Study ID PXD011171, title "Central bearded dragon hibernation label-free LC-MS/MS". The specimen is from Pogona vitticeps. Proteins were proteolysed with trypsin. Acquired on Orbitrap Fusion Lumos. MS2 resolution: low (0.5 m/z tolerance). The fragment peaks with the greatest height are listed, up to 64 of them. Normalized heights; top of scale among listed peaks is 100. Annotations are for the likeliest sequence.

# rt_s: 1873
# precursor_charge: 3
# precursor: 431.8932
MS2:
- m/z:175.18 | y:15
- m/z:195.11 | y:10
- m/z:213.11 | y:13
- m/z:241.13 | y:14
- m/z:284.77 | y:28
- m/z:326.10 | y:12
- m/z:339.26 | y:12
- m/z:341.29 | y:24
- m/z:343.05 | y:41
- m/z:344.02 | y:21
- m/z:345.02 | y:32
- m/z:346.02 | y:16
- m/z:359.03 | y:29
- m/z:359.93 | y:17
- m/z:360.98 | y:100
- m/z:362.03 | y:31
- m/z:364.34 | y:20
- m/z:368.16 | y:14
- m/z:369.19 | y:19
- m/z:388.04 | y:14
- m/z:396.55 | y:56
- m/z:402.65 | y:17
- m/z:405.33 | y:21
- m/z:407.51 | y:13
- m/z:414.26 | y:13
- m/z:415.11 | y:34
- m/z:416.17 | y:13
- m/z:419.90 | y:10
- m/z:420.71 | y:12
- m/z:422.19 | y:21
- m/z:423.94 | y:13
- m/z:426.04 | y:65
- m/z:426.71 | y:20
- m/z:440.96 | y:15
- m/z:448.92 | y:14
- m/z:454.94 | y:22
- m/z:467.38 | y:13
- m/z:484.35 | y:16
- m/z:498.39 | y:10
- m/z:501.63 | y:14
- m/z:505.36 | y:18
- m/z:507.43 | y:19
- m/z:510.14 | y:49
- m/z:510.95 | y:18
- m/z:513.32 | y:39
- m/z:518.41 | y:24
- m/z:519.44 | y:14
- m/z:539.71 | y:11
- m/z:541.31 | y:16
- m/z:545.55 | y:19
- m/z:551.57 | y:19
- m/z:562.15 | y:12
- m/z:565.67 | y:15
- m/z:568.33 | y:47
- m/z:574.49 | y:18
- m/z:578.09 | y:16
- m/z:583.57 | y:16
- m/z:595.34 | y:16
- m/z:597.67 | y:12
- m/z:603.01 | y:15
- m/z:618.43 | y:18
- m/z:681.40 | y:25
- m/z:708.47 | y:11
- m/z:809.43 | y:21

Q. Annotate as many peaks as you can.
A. 175.18 y(1), 241.13 b(2)-NH3, 341.29 y(5)++, 368.16 b(3)-H2O, 369.19 b(3)-NH3, 405.33 y(6)++, 426.04 precursor-H2O+++, 454.94 y(7)++, 568.33 y(4), 583.57 y(9)++, 681.40 y(5), 809.43 y(6)

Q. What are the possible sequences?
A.
1. QEQVQLHQQR [near certain, 99%]

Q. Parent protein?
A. Dystrophin (DMD, A0A6J0TE40), residues 285 to 294.

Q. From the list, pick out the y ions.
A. y1, y4, y5, y6, y7 and y9.

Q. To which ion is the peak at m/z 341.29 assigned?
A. Ion: y(5)++. m/z: 341.29. Corresponds to the last 5 residues (LHQQR), charge 2+.